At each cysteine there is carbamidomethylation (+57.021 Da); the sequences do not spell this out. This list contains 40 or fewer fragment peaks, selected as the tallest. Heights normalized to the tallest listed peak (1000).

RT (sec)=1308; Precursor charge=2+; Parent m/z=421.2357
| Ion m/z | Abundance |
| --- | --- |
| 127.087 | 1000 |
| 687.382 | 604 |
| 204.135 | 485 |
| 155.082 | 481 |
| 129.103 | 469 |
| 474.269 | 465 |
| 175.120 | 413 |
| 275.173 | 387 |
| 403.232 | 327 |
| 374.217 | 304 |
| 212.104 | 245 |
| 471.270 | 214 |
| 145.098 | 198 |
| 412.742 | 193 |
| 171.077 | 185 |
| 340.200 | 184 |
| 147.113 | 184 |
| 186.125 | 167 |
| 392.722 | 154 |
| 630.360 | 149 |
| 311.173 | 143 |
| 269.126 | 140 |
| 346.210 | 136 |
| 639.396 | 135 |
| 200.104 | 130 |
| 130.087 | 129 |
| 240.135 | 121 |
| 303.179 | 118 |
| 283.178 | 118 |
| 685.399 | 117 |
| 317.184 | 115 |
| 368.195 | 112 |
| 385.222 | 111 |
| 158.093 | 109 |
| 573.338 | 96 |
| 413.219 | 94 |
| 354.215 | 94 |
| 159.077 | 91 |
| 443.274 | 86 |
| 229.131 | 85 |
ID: GPGGVAGAAGK
Probability: 90%
Monoisotopic mass: 840.4454 Da
Share of listed intensity explained: 68%
Backbone bonds with an ion: 10 of 10
Species: Homo sapiens
Peptide ends: one end was not made by the enzyme
Fragment ions:
127.09	a2
687.38	y9
204.14	y2
155.08	b2
129.10	y1-H2O
474.27	y6
275.17	y3
403.23	y5
212.10	b3
340.20	a5
147.11	y1
186.13	y2-H2O
392.72	y10 2+
630.36	y8
311.17	internal PGGV
269.13	b4
346.21	y4
200.10	internal AGA
130.09	y1-NH3
368.20	b5
573.34	y7

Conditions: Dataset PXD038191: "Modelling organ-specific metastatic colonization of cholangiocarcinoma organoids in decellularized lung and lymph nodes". organism=Homo sapiens. Recorded for this sample: material: decellularized lung tissue. Peptides were produced with trypsin as the protease. Instrument = Orbitrap Fusion Lumos; fragmentation = HCD.